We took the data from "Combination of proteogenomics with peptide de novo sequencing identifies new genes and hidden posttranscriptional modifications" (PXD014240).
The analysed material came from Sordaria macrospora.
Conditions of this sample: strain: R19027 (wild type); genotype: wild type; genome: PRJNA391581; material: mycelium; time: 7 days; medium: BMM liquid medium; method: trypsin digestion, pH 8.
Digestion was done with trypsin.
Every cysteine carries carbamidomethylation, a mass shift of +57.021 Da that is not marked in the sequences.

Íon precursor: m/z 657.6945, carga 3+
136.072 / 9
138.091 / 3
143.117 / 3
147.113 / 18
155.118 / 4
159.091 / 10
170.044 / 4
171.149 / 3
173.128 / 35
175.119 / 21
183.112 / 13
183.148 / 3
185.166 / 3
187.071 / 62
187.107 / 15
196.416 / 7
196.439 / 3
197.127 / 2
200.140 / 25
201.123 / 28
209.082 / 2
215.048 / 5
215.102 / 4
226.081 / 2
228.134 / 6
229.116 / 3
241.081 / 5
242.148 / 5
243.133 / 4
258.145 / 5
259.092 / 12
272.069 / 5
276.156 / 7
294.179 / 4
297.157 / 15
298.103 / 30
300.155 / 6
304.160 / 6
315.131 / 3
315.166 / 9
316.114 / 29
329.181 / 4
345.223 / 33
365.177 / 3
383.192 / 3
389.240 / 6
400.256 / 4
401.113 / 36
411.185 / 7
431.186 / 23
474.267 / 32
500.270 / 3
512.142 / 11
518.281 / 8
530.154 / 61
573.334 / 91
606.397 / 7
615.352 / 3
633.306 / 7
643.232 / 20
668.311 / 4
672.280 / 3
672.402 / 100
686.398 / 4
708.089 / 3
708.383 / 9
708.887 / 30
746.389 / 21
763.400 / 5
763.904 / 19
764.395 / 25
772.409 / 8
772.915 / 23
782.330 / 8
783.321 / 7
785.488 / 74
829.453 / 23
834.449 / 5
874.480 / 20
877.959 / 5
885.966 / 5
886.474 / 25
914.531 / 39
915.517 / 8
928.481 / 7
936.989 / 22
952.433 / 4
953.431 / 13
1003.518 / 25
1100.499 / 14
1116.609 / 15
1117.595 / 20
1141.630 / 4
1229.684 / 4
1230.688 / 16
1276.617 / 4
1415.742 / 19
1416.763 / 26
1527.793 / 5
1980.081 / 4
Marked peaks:
  147.113 y1
  276.156 y2
  389.240 y3
  518.281 y4
  633.306 y5
  746.389 y6
  874.480 y7
  1003.518 y8
  1116.609 y9
  1229.684 y10
  615.352 y10(2+)
  1415.742 y12
  708.383 y12(2+)
  772.409 y13(2+)
  885.966 y15(2+)
  201.123 b2
  315.166 b3
  258.145 y2-H2O
  500.270 y4-H2O
  763.400 y13-H2O(2+)
  763.904 y13-NH3(2+)
  183.112 b2-H2O
  297.157 b3-H2O
  173.128 a2
  300.155 internal GEL
  315.131 internal QGE
  329.181 internal TNL
Proposed sequence: VTNLQGELLEKLDELEK (confidence 0.99)
Chemical formula: C86H147N21O31
Precursor error: +2.3 ppm
Explained intensity: 22%
Bond coverage: 14 of 16
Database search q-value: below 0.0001
Residues whose order the peaks leave open: V1-T2, G6-E7